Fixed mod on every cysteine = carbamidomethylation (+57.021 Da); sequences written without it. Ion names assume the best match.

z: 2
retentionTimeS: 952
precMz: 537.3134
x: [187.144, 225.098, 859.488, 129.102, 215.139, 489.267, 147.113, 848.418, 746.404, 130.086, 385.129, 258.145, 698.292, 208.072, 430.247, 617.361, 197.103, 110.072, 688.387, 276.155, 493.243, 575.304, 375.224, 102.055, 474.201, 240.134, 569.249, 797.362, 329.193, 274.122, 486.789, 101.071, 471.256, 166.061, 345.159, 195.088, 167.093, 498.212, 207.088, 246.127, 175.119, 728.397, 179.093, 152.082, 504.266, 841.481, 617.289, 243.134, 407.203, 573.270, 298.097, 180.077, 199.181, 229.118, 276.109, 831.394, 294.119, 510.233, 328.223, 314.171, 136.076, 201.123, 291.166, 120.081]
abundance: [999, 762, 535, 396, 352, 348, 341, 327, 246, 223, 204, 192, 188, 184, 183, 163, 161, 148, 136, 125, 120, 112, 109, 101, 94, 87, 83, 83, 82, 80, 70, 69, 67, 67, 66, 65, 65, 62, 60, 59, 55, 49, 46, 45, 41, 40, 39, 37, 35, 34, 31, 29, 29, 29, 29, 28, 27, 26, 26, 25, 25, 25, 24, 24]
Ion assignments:
147.113: y1 +K
291.166: y3 +GS
489.267: y5 +PT
617.361: y6 +K
746.404: y7 +E
859.488: y8 +I
430.247: y8++
486.789: y9++ +I
215.139: b2 +TI
328.223: b3 +I
129.102: y1-H2O
130.086: y1-NH3
471.256: y5-H2O
728.397: y7-H2O
841.481: y8-H2O
187.144: a2
240.134: int(EK-H2O)
243.134: int(IE)
258.145: int(EK)
102.055: imm(E)
Shortlist:
* TIIEKPTGSK (confidence 0.99)
Formula: C47H84N12O16 | Calculated mass: 1072.6128 Da | Intensity explained: 52% | Bond coverage: 7 of 9 | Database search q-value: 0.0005

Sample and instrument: The protease used was trypsin. The data come from Q Exactive HF-X.